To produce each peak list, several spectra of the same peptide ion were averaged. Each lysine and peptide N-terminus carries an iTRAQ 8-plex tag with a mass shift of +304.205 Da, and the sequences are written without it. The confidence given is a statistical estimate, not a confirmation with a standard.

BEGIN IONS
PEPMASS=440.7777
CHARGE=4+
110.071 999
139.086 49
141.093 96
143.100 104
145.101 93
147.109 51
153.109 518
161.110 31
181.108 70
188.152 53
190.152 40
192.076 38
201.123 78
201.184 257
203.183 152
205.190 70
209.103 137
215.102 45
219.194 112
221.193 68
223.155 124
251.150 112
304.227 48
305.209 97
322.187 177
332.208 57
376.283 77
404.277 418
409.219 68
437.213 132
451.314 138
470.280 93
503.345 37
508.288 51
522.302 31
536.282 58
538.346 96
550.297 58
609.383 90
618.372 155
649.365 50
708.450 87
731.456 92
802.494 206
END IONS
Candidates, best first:
1. VVDLAHLVASK: 99%
Elemental formula: C66[13C]14H138N20[15N]2O21
Share of listed intensity explained: 60%
Bond coverage: 10 of 10
Taxon: Arabidopsis thaliana
Assignments: 110.071 = imm. H, 404.277 = b1, 802.494 = b5, 322.187 = internal LAH, 618.372 = b3, 451.314 = y1, 209.103 = internal AH, 437.213 = internal DLAH, 223.155 = internal HL-28, 251.150 = internal HL, 305.209 = intact tag, 538.346 = y2, 470.280 = b6^2, 731.456 = b4, 609.383 = y3, 708.450 = y4, 376.283 = a1, 181.108 = internal AH-28, 215.102 = internal VD, 503.345 = b2

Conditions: The sample was prepared from Arabidopsis thaliana. Peptide fragmentation: HCD.